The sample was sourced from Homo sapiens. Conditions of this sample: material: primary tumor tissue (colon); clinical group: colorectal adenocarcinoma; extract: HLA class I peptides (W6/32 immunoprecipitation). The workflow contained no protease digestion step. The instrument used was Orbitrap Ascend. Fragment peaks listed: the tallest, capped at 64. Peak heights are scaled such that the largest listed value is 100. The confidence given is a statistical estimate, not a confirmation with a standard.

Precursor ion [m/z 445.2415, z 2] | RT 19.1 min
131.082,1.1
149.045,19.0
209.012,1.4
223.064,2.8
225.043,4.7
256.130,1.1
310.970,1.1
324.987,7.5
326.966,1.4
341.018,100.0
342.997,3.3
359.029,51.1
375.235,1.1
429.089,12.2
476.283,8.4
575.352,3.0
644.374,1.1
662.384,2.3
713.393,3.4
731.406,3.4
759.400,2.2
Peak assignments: y3+ = 375.235, y4+ = 476.283, y6+ = 644.374, y7+ = 731.406, y7-H2O+ = 713.393, a2+ = 131.082
Ranked matches: {"SASAPTSLR": "fairly high, 90%"}
Precursor mass error: +2.2 ppm; Matched intensity: 8%; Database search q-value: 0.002; Organism: Homo sapiens; Observed mass: 888.468 Da